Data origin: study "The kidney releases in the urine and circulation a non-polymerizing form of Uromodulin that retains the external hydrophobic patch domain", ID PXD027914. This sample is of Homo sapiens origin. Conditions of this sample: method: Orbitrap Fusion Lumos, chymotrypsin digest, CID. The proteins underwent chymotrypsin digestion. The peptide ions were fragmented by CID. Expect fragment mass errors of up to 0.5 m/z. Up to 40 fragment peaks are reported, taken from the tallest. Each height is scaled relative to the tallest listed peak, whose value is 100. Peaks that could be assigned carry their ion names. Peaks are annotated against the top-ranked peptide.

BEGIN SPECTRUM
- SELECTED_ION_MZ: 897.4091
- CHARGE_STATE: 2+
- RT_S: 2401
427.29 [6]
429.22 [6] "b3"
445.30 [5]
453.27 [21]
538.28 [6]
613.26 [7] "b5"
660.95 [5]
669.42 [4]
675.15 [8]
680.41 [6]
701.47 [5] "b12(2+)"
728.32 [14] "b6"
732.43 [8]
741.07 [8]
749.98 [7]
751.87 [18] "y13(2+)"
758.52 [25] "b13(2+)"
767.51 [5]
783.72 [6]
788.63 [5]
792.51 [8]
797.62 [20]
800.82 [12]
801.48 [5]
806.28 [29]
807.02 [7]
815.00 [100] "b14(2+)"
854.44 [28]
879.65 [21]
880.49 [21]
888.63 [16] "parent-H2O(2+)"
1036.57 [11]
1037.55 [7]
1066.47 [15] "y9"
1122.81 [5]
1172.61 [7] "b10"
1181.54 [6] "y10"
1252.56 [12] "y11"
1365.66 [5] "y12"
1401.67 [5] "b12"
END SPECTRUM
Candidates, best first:
#1 YQHLADSKNDNDNIF (99%)
PTMs: none
Chemical formula: C77H112N22O28
Monoisotopic mass: 1792.8016 Da
Mass error: +1.1 ppm
Share of listed intensity explained: 47%
Bond coverage: 9 of 14
Species: Homo sapiens
Residues whose order the peaks leave open: Y1-Q2, S7-D10, N11-D12